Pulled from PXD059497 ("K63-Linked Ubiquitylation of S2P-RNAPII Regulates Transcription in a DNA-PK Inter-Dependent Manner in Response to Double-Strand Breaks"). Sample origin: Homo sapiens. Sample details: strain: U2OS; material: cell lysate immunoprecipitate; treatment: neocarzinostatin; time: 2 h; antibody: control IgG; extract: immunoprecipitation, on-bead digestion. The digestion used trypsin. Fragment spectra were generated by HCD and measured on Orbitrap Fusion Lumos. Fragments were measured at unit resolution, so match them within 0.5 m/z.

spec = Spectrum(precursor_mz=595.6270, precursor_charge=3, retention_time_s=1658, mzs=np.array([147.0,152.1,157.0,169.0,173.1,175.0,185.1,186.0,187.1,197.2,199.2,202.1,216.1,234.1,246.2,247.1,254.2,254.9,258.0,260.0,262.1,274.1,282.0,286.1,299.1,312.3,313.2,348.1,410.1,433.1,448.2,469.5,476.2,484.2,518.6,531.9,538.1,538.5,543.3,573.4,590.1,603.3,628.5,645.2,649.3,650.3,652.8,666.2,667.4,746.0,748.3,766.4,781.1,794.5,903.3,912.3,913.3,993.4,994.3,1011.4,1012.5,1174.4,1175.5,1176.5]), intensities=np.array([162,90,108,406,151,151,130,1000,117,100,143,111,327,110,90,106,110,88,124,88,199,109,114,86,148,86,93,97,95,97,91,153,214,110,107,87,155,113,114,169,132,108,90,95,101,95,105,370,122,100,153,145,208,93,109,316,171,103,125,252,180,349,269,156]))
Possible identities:
1. GQIPSKYVMDQEFSR, probability 99%
PTMs: none
Formula: C78H121N21O25S
Monoisotopic mass: 1783.8563 Da
Precursor error: +1.6 ppm
Cleavages seen: 9 of 14
Protein's organism: Homo sapiens
Neutral mass: 1783.859 Da
Order taken from the database: G1-Q2, P4-K6, M9-D10, E12-F13
Interpreted peaks:
b2	186.0
b2-NH3	169.0
y5	666.2
y9	1174.4
y7	912.3
y9 isotope	1175.5
y8	1011.4
y2	262.1
y8 isotope	1012.5
y7 isotope	913.3
y4	538.1
y1	175.0
b3	299.1
y8-NH3	994.3
b3-NH3	282.0
y1-H2O	157.0